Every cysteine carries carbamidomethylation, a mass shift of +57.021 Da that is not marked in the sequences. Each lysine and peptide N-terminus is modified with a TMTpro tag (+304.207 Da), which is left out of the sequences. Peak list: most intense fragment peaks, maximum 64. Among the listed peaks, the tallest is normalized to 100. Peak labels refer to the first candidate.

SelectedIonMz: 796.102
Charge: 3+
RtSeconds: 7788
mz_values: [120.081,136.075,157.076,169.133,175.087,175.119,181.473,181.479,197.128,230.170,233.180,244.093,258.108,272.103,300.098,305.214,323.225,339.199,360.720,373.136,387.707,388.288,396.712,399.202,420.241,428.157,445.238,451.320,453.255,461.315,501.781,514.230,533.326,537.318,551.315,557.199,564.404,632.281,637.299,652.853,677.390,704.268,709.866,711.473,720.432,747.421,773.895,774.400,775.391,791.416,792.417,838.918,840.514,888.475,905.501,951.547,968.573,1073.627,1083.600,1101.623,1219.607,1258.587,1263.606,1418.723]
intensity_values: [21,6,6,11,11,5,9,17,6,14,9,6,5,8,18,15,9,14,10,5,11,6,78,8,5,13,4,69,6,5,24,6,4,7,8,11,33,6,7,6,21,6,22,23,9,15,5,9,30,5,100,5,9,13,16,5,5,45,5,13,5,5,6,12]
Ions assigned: {"y1+": 451.320, "y5+": 968.573, "y6+": 1083.600, "y9++": 773.895, "b1+": 461.315, "b8+": 1418.723, "b8++": 709.866, "y5-NH3+": 951.547, "b9-H2O++": 774.400, "b10-H2O++": 838.918, "F immonium": 120.081, "whole tag": 305.214}
Peptide matches:
#1 RLEHFCRDFELQK - 90%
Modifications: only the fixed ones
Formula: C94[13C]14H170N26[15N]4O28S

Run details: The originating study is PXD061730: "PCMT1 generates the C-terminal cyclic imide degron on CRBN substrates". The study covers Homo sapiens and Mus musculus. The sample: run type: fraction series; material: hippocampus; tmt channels: wild type and Crbn knockout mice (4 each); fraction: 7. Proteolytic enzyme: trypsin. Instrument: Orbitrap Eclipse; fragmentation: HCD.